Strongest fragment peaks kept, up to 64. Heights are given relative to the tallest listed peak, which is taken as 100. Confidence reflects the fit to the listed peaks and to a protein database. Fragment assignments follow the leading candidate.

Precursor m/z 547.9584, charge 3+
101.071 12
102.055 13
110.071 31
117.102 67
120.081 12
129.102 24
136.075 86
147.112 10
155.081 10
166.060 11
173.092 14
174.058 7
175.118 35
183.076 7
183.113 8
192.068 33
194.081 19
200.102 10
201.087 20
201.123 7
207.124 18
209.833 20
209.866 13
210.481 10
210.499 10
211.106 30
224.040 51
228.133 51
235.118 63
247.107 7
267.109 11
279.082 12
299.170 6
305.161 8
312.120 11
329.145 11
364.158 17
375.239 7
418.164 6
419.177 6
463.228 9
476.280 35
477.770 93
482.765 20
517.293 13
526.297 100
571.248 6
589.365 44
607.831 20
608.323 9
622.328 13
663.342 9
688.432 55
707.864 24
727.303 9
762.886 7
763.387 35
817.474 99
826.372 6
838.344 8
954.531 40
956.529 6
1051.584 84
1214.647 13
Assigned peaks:
Imm-Q	101.071
Imm-E	102.055
Imm-H	110.071
Imm-Y	136.075
int. AE-CO	173.092
y(1)	175.118
int. AE-H2O	183.076
int. TV-H2O	183.113
int. QA	200.102
int. AE	201.087
int. TV	201.123
int. PH-CO	207.124
b(2)-NH3	211.106
b(2)	228.133
int. PH	235.118
int. HE	267.109
b(3)	299.170
int. QAE	329.145
int. PHE	364.158
int. PHEV	463.228
y(4)	476.280
y(8) 2+	477.770
y(9)-H2O 2+	517.293
y(9) 2+	526.297
y(5)	589.365
y(10) 2+	607.831
y(11)-H2O 2+	663.342
y(6)	688.432
y(12) 2+	707.864
y(13)-H2O 2+	762.886
y(13)-NH3 2+	763.387
y(7)	817.474
y(8)	954.531
y(9)	1051.584
y(10)	1214.647
Shortlist: {"VQAEYPHEVITTVR": "firm, 99%"}
Molecular formula: C73H116N20O23
Theoretical neutral mass: 1640.8522 Da
Precursor error: +0.7 ppm
Cleavages seen: 10 of 13
Neutral mass: 1640.853 Da
Order not shown by the fragments: V1-Q2, T11-V13

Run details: The peptides come from proteins digested with trypsin. Analysis was carried out on Q Exactive HF.